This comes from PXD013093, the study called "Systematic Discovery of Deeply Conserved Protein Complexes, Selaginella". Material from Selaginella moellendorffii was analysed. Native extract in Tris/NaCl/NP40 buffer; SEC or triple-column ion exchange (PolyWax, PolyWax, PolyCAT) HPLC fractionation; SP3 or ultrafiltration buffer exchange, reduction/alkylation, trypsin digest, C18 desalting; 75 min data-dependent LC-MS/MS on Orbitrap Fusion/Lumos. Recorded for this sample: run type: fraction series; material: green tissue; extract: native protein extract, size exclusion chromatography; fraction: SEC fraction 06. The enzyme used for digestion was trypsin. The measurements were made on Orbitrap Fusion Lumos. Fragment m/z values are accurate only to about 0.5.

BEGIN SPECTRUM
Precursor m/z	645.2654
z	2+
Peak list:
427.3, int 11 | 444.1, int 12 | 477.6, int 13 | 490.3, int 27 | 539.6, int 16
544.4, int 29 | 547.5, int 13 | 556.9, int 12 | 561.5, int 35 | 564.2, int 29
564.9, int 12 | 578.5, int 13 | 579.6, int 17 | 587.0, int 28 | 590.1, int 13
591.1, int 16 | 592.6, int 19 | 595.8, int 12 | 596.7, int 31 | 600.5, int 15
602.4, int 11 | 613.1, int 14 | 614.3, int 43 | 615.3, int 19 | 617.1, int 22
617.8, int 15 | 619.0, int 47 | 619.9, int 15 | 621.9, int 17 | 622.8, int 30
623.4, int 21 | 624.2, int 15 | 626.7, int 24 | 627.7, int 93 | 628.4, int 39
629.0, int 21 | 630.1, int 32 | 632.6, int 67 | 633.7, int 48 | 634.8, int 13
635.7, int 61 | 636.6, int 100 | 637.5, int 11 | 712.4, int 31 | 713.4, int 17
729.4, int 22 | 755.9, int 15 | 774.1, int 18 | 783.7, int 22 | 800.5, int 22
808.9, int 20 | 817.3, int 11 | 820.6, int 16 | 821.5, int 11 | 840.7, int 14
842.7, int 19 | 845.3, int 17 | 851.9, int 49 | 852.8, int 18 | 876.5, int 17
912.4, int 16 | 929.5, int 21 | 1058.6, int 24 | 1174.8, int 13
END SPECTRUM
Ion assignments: y_4+ (490.3), y_5+ (561.5), y_6+ (632.6), b_5+ (544.4), b_7+ (729.4), b_8+ (800.5), b_9+ (929.5), b_10+ (1058.6), b_9-NH3+ (912.4), p-H2O++ (636.6)
Peptide call: ENDNANAAEENV, probability 99%
Modified residues: none
Formula: C49H76N16O25
Error: -0.4 ppm
Share of listed intensity explained: 23%
Backbone bonds with an ion: 6 of 11
Protein match: Peptidase S54 rhomboid domain-containing protein (SELMODRAFT_103272, D8RW76)
Neutral mass: 1288.516 Da
Residues the ladder does not order: E1-A5, N11-V12